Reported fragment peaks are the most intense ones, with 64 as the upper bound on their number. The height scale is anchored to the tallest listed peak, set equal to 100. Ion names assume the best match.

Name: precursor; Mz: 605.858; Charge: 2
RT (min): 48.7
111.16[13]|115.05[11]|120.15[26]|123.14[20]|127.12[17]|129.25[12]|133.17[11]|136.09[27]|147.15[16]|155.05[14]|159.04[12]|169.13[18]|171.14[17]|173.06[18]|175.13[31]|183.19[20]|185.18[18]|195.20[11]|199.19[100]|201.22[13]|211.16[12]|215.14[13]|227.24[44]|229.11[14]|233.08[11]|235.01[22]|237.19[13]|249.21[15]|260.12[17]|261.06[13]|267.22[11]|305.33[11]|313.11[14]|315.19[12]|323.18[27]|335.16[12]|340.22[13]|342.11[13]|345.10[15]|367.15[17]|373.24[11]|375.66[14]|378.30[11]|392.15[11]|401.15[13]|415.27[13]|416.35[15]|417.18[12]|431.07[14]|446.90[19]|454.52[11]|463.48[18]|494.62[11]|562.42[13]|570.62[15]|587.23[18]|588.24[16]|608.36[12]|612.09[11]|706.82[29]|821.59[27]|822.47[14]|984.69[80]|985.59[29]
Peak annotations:
a2: 199.19
y8: 984.69
b2: 227.24
y8+i: 985.59
Y immonium: 136.09
y7: 821.59
F immonium: 120.15
y2: 260.12
y1: 147.15
y7+i: 822.47
y1-H2O: 129.25
y3: 373.24
First choice: ILYDVSFLLK, probability 99%
PTMs: none | Elemental formula: C60H95N11O15 | Matched intensity: 34% | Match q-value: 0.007 | Source protein: Serine acetyltransferase (cysE, P57162) | Protein positions: 13-22 | Observed mass: 1209.701 Da | Residues the ladder does not order: D4-F7

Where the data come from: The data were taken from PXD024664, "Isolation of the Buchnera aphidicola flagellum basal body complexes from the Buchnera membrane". Organism: Buchnera aphidicola str. APS (Acyrthosiphon pisum). Recorded for this sample: strain: APS (symbiont of Acyrthosiphon pisum); material: Buchnera cells isolated from pea aphids; host: Acyrthosiphon pisum line LSR1, 4th instar. Digestion of the proteins employed trypsin. Spectra from Orbitrap Fusion. Fragment masses are of low resolution, good to about 0.5 m/z.